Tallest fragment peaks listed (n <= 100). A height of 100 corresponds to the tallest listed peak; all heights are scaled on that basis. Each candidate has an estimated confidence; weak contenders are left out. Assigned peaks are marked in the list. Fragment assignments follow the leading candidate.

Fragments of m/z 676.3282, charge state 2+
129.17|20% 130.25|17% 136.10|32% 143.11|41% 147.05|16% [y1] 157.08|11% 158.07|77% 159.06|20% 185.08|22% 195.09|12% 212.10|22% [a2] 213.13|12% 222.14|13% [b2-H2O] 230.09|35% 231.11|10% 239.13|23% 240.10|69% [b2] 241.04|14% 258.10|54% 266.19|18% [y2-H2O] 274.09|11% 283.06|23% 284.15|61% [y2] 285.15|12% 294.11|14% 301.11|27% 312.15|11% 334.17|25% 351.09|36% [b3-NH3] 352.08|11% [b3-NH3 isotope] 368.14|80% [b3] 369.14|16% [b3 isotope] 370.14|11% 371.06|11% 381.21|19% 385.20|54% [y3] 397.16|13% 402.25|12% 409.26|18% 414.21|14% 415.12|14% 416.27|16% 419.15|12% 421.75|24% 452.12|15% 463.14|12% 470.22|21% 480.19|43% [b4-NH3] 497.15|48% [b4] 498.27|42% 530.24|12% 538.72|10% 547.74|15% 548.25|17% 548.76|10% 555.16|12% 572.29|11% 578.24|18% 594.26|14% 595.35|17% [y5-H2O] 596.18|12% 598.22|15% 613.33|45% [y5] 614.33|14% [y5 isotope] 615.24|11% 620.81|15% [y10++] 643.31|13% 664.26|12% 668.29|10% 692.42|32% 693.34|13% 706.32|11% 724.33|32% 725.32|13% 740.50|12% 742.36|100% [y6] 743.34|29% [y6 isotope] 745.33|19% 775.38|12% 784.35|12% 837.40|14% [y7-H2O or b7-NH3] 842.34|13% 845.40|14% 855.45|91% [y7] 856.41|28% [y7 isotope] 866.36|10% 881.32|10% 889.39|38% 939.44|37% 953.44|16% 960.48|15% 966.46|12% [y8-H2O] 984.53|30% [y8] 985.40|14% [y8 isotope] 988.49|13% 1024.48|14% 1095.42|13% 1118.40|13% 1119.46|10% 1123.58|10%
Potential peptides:
1. (-17.03)-QQQEIEDITHK - confident
Mods: cyclisation to pyroglutamate on the N-terminus
Calculated monoisotopic mass: 1350.6416 Da
Cleavages seen: 9 of 10
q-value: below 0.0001
Protein: Ribosome-binding factor A (rbfA, Q110L1)
Position in protein: 119-129
Organism: Trichodesmium erythraeum
Residues whose order the peaks leave open: D7-I8

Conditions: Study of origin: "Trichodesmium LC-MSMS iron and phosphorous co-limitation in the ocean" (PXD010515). Organism of origin: Trichodesmium erythraeum IMS101. Proteins extracted, embedded in polyacrylamide tube gel, reduced, alkylated, trypsin digested, peptides extracted; label-free LC-MS/MS on Orbitrap Fusion. Conditions of this sample: strain: IMS101. Protease: trypsin. The spectra were recorded on Orbitrap Fusion. Fragment m/z values are accurate only to about 0.5.